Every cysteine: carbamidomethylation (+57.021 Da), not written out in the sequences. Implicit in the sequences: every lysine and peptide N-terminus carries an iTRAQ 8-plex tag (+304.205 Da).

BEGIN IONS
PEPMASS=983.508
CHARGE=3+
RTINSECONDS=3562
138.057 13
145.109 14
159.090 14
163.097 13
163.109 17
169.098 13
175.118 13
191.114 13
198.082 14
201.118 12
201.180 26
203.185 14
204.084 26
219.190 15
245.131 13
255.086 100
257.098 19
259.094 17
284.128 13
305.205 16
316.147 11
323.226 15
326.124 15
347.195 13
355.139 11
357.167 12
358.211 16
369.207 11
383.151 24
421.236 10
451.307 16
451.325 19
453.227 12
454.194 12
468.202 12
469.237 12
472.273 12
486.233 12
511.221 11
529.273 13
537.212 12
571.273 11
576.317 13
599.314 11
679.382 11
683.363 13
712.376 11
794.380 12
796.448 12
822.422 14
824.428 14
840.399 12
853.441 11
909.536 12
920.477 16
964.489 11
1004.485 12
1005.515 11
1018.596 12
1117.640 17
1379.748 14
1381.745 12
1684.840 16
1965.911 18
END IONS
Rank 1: DGPHEPFIADSVDFVVSQVETLSR
Confidence in the match: 90%
Other possibilities: n/a
Mods: only the fixed ones
Elemental formula: C124[13C]7H202N33[15N]O43
Precursor neutral mass: 2947.502 Da
Order not fixed by the main ion series: D1-E5, F7-I8, A9-D13, V15-S23
Fragment assignments: 175.118 [y1]; 1117.640 [y10]; 840.399 [b5]; 469.237 [b6 2+]; 599.314 [b8 2+]; 1684.840 [b13]; 358.211 [y3-NH3]

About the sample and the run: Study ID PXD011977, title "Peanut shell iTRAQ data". The sample comes from Arachis hypogaea. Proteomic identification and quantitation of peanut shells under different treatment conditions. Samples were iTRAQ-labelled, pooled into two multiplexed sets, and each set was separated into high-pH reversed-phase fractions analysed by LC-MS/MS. Conditions of this sample: run type: fraction series; material: shell; extract: high-pH reversed-phase peptide fraction; itraq channels: mixed treatment conditions. Peptides were produced with trypsin as the protease. Source instrument: TripleTOF 5600.